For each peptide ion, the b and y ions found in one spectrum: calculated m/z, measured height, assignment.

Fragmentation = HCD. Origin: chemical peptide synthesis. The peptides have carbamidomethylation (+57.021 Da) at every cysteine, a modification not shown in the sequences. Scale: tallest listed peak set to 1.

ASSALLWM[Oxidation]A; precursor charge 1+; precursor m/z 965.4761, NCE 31
423.170 -- 1.00 = y(3)
237.090 -- 0.78 = y(2)
430.230 -- 0.65 = b(5)
543.314 -- 0.38 = b(6)
317.146 -- 0.35 = b(4)
729.393 -- 0.31 = b(7)
536.254 -- 0.20 = y(4)

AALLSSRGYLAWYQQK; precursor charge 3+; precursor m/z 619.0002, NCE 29
743.875 -- 1.00 = y(12)²⁺
800.418 -- 0.92 = y(13)²⁺
856.960 -- 0.49 = y(14)²⁺
256.166 -- 0.34 = b(3)
566.293 -- 0.26 = y(4)
752.373 -- 0.25 = y(5)
823.410 -- 0.21 = y(6)
143.081 -- 0.15 = b(2)
919.500 -- 0.13 = b(9)
700.359 -- 0.11 = y(11)²⁺
275.171 -- 0.08 = y(2)
892.478 -- 0.08 = y(15)²⁺
1103.621 -- 0.08 = b(11)
403.230 -- 0.07 = y(3)
1032.584 -- 0.07 = b(10)
147.113 -- 0.05 = y(1)
369.250 -- 0.04 = b(4)
376.690 -- 0.04 = y(5)²⁺
936.494 -- 0.04 = y(7)
756.436 -- 0.03 = b(8)
460.253 -- 0.02 = b(9)²⁺
516.795 -- 0.02 = b(10)²⁺
656.844 -- 0.02 = y(10)²⁺
412.208 -- 0.01 = y(6)²⁺
699.415 -- 0.01 = b(7)
1156.579 -- 0.01 = y(9)

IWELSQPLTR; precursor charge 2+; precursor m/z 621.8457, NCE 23
943.521 -- 1.00 = y(8)
300.171 -- 0.65 = b(2)
701.394 -- 0.51 = y(6)
814.478 -- 0.45 = y(7)
429.213 -- 0.43 = b(3)
486.303 -- 0.42 = y(4)
565.304 -- 0.28 = y(9)²⁺
614.362 -- 0.21 = y(5)
542.297 -- 0.16 = b(4)
757.388 -- 0.14 = b(6)
629.329 -- 0.08 = b(5)
1129.600 -- 0.07 = y(9)
175.119 -- 0.04 = y(1)
276.167 -- 0.04 = y(2)
967.525 -- 0.01 = b(8)

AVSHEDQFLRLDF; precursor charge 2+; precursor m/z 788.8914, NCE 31
703.839 -- 1.00 = y(11)²⁺
660.323 -- 0.83 = y(10)²⁺
1182.579 -- 0.63 = y(9)
706.352 -- 0.53 = b(12)²⁺
1053.536 -- 0.49 = y(8)
938.509 -- 0.34 = y(7)
550.298 -- 0.27 = y(4)
592.296 -- 0.27 = b(10)²⁺
1183.585 -- 0.26 = b(10)
395.204 -- 0.21 = b(4)
1406.670 -- 0.21 = y(11)
524.246 -- 0.20 = b(5)
810.451 -- 0.18 = y(6)
171.113 -- 0.17 = b(2)
648.838 -- 0.15 = b(11)²⁺
639.273 -- 0.14 = b(6)
1319.638 -- 0.14 = y(10)
663.382 -- 0.13 = y(5)
753.373 -- 0.12 = y(12)²⁺
767.332 -- 0.08 = b(7)
914.400 -- 0.08 = b(8)
258.145 -- 0.05 = b(3)
1027.484 -- 0.05 = b(9)
281.113 -- 0.04 = y(2)
166.086 -- 0.03 = y(1)

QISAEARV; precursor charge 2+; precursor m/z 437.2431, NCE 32
545.304 -- 1.00 = y(5)
632.336 -- 0.94 = y(6)
345.224 -- 0.57 = y(3)
474.267 -- 0.54 = y(4)
378.704 -- 0.15 = b(7)²⁺
118.086 -- 0.11 = y(1)
745.420 -- 0.07 = y(7)
329.182 -- 0.05 = b(3)
242.150 -- 0.03 = b(2)
274.187 -- 0.03 = y(2)
273.156 -- 0.02 = y(5)²⁺

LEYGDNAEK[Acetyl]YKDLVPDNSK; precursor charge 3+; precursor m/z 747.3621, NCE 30
560.267 -- 1.00 = y(5)
243.134 -- 0.51 = b(2)
999.476 -- 0.47 = y(17)²⁺
917.945 -- 0.34 = y(16)²⁺
348.188 -- 0.14 = y(3)
831.920 -- 0.11 = y(14)²⁺
659.336 -- 0.10 = y(6)
774.899 -- 0.09 = y(13)²⁺
889.434 -- 0.09 = y(15)²⁺
887.447 -- 0.08 = y(8)
1063.997 -- 0.07 = y(18)²⁺
739.380 -- 0.06 = y(12)²⁺
1015.542 -- 0.06 = y(9)
1178.605 -- 0.06 = y(10)
234.145 -- 0.05 = y(2)
772.420 -- 0.05 = y(7)
463.219 -- 0.04 = b(4)
674.859 -- 0.04 = y(11)²⁺
1348.711 -- 0.04 = y(11)
147.113 -- 0.03 = y(1)
280.637 -- 0.02 = y(5)²⁺
508.275 -- 0.02 = y(9)²⁺
406.197 -- 0.01 = b(3)
1477.753 -- 0.01 = y(12)

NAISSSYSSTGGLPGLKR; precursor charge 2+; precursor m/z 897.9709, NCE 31
1496.770 -- 1.00 = y(15)
1072.611 -- 0.89 = y(11)
186.087 -- 0.88 = b(2)
570.372 -- 0.83 = y(5)
299.171 -- 0.74 = b(3)
1235.674 -- 0.57 = y(12)
985.579 -- 0.47 = y(10)
797.499 -- 0.43 = y(8)
1409.738 -- 0.43 = y(14)
1322.706 -- 0.42 = y(13)
748.889 -- 0.27 = y(15)²⁺
175.119 -- 0.26 = y(1)
386.203 -- 0.24 = b(4)
805.431 -- 0.21 = y(16)²⁺
303.214 -- 0.12 = y(2)
740.478 -- 0.11 = y(7)
705.373 -- 0.10 = y(14)²⁺
1609.854 -- 0.09 = y(16)
840.949 -- 0.07 = y(17)²⁺
618.341 -- 0.06 = y(12)²⁺
661.857 -- 0.06 = y(13)²⁺
723.331 -- 0.05 = b(7)
473.319 -- 0.04 = y(4)
536.809 -- 0.04 = y(11)²⁺
683.456 -- 0.04 = y(6)
1112.485 -- 0.04 = b(12)
473.235 -- 0.03 = b(5)

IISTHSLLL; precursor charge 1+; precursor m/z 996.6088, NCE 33
639.346 -- 1.00 = b(6)
752.430 -- 0.71 = b(7)
865.514 -- 0.43 = b(8)
552.314 -- 0.40 = b(5)
582.361 -- 0.25 = y(5)
227.175 -- 0.08 = b(2)
770.441 -- 0.08 = y(7)
314.207 -- 0.06 = b(3)
683.409 -- 0.06 = y(6)
883.525 -- 0.04 = y(8)
245.186 -- 0.03 = y(2)

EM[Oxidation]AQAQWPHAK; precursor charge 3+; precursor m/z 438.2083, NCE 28
452.262 -- 1.00 = y(4)
638.341 -- 0.39 = y(5)
355.209 -- 0.24 = y(3)
837.437 -- 0.23 = y(7)
518.770 -- 0.21 = y(9)²⁺
419.222 -- 0.15 = y(7)²⁺
226.634 -- 0.14 = y(4)²⁺
218.150 -- 0.11 = y(2)
476.181 -- 0.10 = b(4)
547.218 -- 0.09 = b(5)
147.113 -- 0.08 = y(1)
675.277 -- 0.08 = b(6)
766.399 -- 0.08 = y(6)
319.674 -- 0.07 = y(5)²⁺
277.085 -- 0.06 = b(2)
483.251 -- 0.05 = y(8)²⁺
383.703 -- 0.04 = y(6)²⁺
348.122 -- 0.01 = b(3)
592.287 -- 0.01 = y(10)²⁺

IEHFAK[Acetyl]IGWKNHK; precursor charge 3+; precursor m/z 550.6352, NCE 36
769.410 -- 1.00 = y(6)
380.193 -- 0.67 = b(3)
882.494 -- 0.50 = y(7)
635.856 -- 0.45 = y(10)²⁺
768.404 -- 0.45 = b(6)
398.215 -- 0.36 = y(3)
147.113 -- 0.35 = y(1)
284.172 -- 0.30 = y(2)
704.386 -- 0.30 = y(11)²⁺
752.396 -- 0.29 = b(12)²⁺
598.298 -- 0.27 = b(5)
1123.637 -- 0.24 = y(9)
562.322 -- 0.22 = y(9)²⁺
527.261 -- 0.21 = b(4)
712.389 -- 0.19 = y(5)
1124.589 -- 0.19 = b(9)
243.134 -- 0.16 = b(2)
1052.600 -- 0.16 = y(8)
1270.705 -- 0.15 = y(10)
526.804 -- 0.12 = y(8)²⁺
626.846 -- 0.11 = b(10)²⁺
385.209 -- 0.10 = y(6)²⁺
768.907 -- 0.08 = y(12)²⁺
938.509 -- 0.08 = b(8)
881.488 -- 0.05 = b(7)
384.706 -- 0.04 = b(6)²⁺
441.751 -- 0.04 = y(7)²⁺
1252.684 -- 0.03 = b(10)

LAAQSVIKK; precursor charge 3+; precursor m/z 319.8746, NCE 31
574.392 -- 1.00 = y(5)
275.208 -- 0.93 = y(2)
147.113 -- 0.63 = y(1)
388.292 -- 0.51 = y(3)
702.451 -- 0.31 = y(6)
185.128 -- 0.29 = b(2)
487.360 -- 0.22 = y(4)
387.248 -- 0.21 = y(7)²⁺
351.729 -- 0.12 = y(6)²⁺
773.488 -- 0.11 = y(7)
422.766 -- 0.08 = y(8)²⁺
256.166 -- 0.07 = b(3)